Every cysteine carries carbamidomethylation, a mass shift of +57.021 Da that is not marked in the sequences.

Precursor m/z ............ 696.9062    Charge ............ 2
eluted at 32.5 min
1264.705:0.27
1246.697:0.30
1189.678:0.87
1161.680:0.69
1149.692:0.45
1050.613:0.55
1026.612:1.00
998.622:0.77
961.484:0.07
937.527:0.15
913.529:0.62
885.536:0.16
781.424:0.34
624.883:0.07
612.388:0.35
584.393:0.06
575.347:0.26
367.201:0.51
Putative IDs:
  SGVVLRPGFIYGK (99%)
Elemental formula: C66H105N17O16; Precursor error: +3.8 ppm; Intensity explained: 96%; Backbone bonds with an ion: 9 of 12; Precursor neutral mass: 1391.798 Da; Cleavage: one end was not made by the enzyme
Explained peaks:
367.201	y3
575.347	y10^2
584.393	a6
612.388	b6
624.883	y11^2
781.424	y7
885.536	a9
913.529	b9
937.527	y8
998.622	a10
1026.612	b10
1050.613	y9
1149.692	y10
1161.680	a11
1189.678	b11
1246.697	b12

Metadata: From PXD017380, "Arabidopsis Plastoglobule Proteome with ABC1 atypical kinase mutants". Source species: Arabidopsis thaliana. Sample details: strain: Col-0; time: 2.5 weeks growth; medium: soil, 16 hour photoperiod. Enzymatic digestion was performed using trypsin. The instrument in this experiment was Q Exactive.